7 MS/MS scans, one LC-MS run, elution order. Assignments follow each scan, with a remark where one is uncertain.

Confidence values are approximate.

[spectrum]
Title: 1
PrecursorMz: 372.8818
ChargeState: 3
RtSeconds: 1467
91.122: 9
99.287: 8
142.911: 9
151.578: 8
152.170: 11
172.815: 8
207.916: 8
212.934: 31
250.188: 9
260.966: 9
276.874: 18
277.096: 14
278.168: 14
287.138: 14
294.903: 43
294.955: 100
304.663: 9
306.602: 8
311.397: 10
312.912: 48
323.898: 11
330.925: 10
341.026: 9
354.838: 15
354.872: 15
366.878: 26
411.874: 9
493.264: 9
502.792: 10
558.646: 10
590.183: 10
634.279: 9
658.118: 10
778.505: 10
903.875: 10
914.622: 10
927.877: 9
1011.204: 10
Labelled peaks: no ion series assigned
Possible sequences: unknown
Observed mass: 1115.624 Da

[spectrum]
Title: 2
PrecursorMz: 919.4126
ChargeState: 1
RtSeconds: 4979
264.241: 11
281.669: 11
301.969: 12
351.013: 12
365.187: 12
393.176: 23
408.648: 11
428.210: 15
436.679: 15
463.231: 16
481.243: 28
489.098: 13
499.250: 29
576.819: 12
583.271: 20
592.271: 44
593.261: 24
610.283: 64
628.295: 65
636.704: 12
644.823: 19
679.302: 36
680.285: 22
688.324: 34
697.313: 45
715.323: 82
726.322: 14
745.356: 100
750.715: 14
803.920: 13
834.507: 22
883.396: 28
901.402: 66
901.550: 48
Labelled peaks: y6 at 688.324, y7 +G at 745.356, b5 at 428.210, b6 +A at 499.250, b7 +E at 628.295, b8 +S at 715.323, b6-H2O at 481.243, b7-H2O at 610.283, b8-H2O at 697.313, p-H2O at 901.402
Possible sequences:
- SSGPVAESW, probability 0.95
Elemental formula: C40H58N10O15; Explained intensity: 53%; Source protein: Speckle-type POZ protein (SPOP, O43791); Taxon: Homo sapiens; Observed mass: 918.405 Da; Residues whose order the peaks leave open: P4-V5

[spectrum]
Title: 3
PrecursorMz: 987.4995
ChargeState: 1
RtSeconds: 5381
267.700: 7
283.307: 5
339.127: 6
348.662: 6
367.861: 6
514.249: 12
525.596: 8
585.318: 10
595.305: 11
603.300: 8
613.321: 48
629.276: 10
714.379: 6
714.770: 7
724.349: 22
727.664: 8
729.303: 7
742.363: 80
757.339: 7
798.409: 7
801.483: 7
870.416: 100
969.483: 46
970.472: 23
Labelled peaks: b5 at 514.249, b6 +V at 613.321, b7 +E at 742.363, b8 +Q at 870.416, b6-H2O at 595.305, b7-H2O at 724.349, p-H2O at 969.483, p-NH3 at 970.472
Possible sequences:
- DLAVDVEQV, probability 0.60
- ALAEEVEQV, probability 0.25
- anything else, probability 0.15
Observed mass: 986.492 Da

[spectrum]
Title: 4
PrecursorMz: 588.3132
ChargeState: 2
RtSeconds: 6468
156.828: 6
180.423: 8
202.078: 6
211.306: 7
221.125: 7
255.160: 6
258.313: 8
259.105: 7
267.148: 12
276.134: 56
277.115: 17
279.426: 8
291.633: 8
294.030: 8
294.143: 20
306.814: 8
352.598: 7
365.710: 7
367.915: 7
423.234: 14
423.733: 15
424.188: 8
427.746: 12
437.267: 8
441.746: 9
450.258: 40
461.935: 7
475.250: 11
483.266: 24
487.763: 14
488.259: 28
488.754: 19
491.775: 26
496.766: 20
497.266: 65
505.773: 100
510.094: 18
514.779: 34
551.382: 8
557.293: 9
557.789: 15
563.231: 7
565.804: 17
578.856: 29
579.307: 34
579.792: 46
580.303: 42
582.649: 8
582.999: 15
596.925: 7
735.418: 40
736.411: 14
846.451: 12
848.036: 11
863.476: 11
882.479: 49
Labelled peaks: no ion series assigned
Possible sequences: unknown
Observed mass: 1174.612 Da

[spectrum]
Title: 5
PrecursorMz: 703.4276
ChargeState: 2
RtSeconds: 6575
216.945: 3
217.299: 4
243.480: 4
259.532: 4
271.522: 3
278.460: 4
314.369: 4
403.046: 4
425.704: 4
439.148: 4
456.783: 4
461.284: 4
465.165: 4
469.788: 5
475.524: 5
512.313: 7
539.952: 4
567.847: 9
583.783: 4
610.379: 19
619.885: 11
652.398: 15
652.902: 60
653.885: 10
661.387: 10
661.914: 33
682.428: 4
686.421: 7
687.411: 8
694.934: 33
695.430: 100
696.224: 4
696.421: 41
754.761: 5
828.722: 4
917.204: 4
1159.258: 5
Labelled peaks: no ion series assigned
Possible sequences: unknown
Observed mass: 1404.841 Da

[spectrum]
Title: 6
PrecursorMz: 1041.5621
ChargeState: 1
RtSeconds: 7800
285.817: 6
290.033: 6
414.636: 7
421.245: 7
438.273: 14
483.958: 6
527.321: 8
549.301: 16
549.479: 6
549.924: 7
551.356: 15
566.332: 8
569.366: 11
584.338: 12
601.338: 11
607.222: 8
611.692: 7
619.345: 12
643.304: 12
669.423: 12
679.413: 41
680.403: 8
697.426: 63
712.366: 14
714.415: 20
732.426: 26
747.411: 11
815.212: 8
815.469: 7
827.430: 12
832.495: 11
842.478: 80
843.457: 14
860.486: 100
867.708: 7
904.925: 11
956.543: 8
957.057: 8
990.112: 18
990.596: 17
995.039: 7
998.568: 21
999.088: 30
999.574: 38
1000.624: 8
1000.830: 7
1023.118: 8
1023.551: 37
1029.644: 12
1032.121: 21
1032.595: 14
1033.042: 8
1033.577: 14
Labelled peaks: y5 at 643.304, y7 +AL at 827.430, b5 at 527.321, b6 +G at 584.338, b7 +L at 697.426, b8 +Y at 860.486, b6-H2O at 566.332, b7-H2O at 679.413, b7-NH3 at 680.403, b8-H2O at 842.478, b8-NH3 at 843.457, a8 at 832.495, p-H2O at 1023.551
Possible sequences:
- LTALQGLYY, probability 0.75
- TLAVAAGLYY, probability 0.10
- TPSIKGLYY, probability 0.10
Observed mass: 1040.555 Da

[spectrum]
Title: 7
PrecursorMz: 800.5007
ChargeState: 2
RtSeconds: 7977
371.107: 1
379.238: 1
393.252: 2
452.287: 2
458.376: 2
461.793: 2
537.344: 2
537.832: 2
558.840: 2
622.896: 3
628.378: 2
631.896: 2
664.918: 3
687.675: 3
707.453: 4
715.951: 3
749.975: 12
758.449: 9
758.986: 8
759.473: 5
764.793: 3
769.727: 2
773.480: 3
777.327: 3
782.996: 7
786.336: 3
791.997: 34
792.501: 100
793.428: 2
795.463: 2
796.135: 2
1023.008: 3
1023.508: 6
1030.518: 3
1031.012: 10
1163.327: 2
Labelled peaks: no ion series assigned
Possible sequences: unassigned
Observed mass: 1598.987 Da

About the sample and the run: Sample from Homo sapiens. Sample details: material: peripheral blood mononuclear cells; clinical group: acute myeloid leukemia; extract: HLA-bound peptides (immunoprecipitation). No protease was added before measurement. Peptide fragmentation: CID.